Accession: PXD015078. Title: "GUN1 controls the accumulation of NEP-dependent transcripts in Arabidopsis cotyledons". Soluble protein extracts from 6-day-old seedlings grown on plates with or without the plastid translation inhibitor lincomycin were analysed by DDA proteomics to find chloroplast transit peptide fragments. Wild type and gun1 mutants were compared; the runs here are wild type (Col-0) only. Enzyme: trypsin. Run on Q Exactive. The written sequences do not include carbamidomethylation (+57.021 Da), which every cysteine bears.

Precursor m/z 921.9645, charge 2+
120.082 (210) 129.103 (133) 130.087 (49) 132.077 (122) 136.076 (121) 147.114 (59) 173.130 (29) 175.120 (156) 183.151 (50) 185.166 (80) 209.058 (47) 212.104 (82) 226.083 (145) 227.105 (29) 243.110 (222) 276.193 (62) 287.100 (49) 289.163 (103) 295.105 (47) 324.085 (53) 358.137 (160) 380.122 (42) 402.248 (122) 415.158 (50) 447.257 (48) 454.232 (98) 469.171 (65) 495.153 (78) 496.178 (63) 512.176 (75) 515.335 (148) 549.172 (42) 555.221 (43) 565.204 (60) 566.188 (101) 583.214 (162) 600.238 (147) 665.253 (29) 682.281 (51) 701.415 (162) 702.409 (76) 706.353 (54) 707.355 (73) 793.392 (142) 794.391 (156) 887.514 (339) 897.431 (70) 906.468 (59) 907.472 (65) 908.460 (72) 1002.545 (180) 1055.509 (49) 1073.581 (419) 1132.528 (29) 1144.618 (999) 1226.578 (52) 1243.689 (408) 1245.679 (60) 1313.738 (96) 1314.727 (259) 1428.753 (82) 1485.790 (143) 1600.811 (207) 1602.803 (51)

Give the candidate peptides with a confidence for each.
NQDGNAVAADSVWLLNR, almost certain

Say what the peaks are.
175.120 y1, 226.083 b2-NH3, 243.110 b2, 287.100 internal DGN, 289.163 y2, 358.137 b3, 402.248 y3, 415.158 b4, 512.176 b5-NH3, 515.335 y4, 583.214 b6-NH3, 600.238 b6, 682.281 b7-NH3, 701.415 y5, 887.514 y7, 1002.545 y8, 1073.581 y9, 1144.618 y10, 1243.689 y11, 1314.727 y12, 1428.753 y13, 1485.790 y14, 1600.811 y15

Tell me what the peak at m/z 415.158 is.
The signal at m/z 415.158 corresponds to b4, namely the first 4 residues (NQDG), charge 1+.

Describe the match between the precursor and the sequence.
Compared with the calculated m/z (921.9583), the error amounts to +6.7 ppm.

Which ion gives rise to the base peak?
Peak m/z 1144.618 -> y10: the last 10 residues (AADSVWLLNR), charge 1+.

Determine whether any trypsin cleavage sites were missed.
No, none.